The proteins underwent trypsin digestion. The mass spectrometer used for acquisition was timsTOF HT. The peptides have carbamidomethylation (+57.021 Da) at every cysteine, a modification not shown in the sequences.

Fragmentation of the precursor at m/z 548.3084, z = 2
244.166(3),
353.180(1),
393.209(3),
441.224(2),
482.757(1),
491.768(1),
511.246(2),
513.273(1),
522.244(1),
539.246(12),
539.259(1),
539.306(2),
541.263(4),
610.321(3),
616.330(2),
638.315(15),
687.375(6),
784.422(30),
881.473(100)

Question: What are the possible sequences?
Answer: LTPPASGEVPK
Chance of being right: 0.99

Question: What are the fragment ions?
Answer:
* 244.166 = y2
* 353.180 = PPAS internal
* 482.757 = y10-H2O++
* 491.768 = y10++
* 539.246 = PPASGE internal
* 539.306 = parent-H2O++
* 541.263 = PASGEV internal
* 616.330 = y6
* 687.375 = y7
* 784.422 = y8
* 881.473 = y9

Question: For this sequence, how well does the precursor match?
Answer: Error +4.6 ppm vs. calculated m/z 548.3059.

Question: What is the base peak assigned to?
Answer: The annotation at m/z 881.473 is y9, which stands for the last 9 residues (PPASGEVPK), charge 1+.

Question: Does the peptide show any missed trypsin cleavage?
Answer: Zero.

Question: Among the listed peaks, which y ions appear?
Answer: y2, y6, y7, y8, y9 and y10.